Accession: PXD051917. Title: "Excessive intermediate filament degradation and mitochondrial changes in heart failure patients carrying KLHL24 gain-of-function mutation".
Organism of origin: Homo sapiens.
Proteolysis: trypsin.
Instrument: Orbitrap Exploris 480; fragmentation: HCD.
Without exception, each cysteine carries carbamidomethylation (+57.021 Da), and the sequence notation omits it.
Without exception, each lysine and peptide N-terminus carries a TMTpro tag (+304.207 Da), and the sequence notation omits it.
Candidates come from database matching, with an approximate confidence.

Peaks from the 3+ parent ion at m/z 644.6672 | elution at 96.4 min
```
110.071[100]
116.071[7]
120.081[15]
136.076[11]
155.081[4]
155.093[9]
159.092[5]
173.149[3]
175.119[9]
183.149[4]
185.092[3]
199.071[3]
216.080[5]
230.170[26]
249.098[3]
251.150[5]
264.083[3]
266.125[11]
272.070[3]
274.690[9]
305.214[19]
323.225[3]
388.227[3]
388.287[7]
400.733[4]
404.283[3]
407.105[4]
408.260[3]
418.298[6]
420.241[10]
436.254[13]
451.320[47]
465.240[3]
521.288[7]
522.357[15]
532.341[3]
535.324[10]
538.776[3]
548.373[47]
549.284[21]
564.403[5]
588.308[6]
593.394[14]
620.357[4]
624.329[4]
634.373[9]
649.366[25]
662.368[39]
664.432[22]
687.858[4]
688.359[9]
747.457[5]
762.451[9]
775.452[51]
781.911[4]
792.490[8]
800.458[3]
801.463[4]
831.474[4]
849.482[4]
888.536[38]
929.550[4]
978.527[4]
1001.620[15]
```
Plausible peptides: {"MVNLSECMDPK": "99%"}
Mods: only the fixed ones; Molecular formula: C69[13C]14H140N16[15N]4O25S3; Precursor mass error: -0.7 ppm; Matched intensity: 26%; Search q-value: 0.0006; From protein: Ubiquitin-like modifier-activating enzyme ATG7 (ATG7, O95352); Residues: 316-326; Taxon: Homo sapiens; Residues whose order the peaks leave open: C7-D9
Matched peaks: y2²⁺ at 274.690, intact tag at 305.214, internal-CMD at 407.105, a1 at 408.260, b1 at 436.254, y1 at 451.320, b2 at 535.324, y2 at 548.373, b3 at 649.366, b4 at 762.451, b5-H2O at 831.474, b5 at 849.482, b6 at 978.527
Another precursor seems to contribute: DEILLLHQAAAK [z=3] - y2 at 522.357, b2 at 549.284, y3 at 593.394, b3 at 662.368, y4 at 664.432, b4 at 775.452, y5 at 792.490, b5 at 888.536, y6 at 929.550, b6 at 1001.620